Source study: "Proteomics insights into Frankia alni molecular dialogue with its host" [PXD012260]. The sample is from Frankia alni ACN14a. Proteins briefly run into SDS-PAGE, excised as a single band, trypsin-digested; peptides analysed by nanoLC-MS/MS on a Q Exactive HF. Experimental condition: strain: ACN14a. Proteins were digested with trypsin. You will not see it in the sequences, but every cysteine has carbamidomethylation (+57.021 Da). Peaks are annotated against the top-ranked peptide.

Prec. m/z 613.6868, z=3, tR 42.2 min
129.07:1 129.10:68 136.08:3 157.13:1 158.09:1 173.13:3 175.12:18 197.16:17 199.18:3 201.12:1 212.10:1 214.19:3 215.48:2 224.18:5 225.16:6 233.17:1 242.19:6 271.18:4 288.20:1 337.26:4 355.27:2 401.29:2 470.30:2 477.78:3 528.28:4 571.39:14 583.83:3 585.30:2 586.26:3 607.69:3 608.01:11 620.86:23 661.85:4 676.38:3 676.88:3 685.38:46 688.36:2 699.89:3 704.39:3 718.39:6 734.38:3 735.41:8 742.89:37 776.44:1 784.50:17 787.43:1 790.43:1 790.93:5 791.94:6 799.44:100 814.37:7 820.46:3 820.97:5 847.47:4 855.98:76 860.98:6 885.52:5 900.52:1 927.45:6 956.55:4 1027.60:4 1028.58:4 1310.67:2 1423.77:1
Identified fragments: 175.12 (y1 +R), 288.20 (y2 +L), 401.29 (y3 +L), 571.39 (y5 +GL), 784.50 (y7 +NV), 956.55 (y9 +GD), 620.86 (y12^2+ +GRA), 685.38 (y13^2+ +E), 742.89 (y14^2+ +D), 799.44 (y15^2+ +L), 855.98 (y16^2+ +L), 242.19 (b2 +KL), 355.27 (b3 +L), 470.30 (b4 +D), 528.28 (b10^2+), 585.30 (b11^2+ +N), 158.09 (y1-NH3), 271.18 (y2-NH3), 583.83 (y11-NH3^2+), 676.38 (y13-H2O^2+), 734.38 (y14-NH3^2+), 790.43 (y15-H2O^2+), 847.47 (y16-NH3^2+), 224.18 (b2-H2O), 225.16 (b2-NH3), 337.26 (b3-H2O), 214.19 (a2), 607.69 (precursor-H2O^3+), 608.01 (precursor-NH3^3+), 129.07 (int AG), 676.88 (y13-H2O^2+ 13C)
Match: KLLDEGRAGDNVGLLLR
ID confidence: very strong
PTMs: none; Cleavages seen: 12 of 16; Order not fixed by the main ion series: G6-A8, G9-D10, G13-L14